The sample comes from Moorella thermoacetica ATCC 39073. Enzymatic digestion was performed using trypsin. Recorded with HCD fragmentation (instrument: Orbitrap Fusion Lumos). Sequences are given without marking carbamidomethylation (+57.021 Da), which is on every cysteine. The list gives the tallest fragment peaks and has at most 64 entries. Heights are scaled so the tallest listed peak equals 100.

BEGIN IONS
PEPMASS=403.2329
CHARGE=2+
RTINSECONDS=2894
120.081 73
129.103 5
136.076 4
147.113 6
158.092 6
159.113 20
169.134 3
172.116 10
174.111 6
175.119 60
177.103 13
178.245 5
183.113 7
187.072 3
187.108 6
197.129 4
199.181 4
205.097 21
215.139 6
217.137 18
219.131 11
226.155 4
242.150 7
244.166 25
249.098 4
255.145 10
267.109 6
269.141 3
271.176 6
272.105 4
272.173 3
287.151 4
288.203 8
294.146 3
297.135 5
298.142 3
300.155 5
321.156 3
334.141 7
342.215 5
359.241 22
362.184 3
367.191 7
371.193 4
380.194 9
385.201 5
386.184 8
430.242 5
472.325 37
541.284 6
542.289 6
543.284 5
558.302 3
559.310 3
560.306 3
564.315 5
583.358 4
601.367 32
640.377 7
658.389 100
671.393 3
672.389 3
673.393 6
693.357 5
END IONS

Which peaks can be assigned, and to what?
175.12 y1
288.20 y2
359.24 y3
472.33 y4
601.37 y5
658.39 y6
205.10 b2
334.14 b3
158.09 y1-NH3
271.18 y2-NH3
342.22 y3-NH3
583.36 y5-H2O
640.38 y6-H2O
177.10 a2
187.07 internal GE
300.16 internal GEL
371.19 internal GELA
120.08 immonium F

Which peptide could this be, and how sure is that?
1. FGELALR: 0.99

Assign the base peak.
The ion y6 accounts for m/z 658.389: the last 6 residues (GELALR), charge 1+.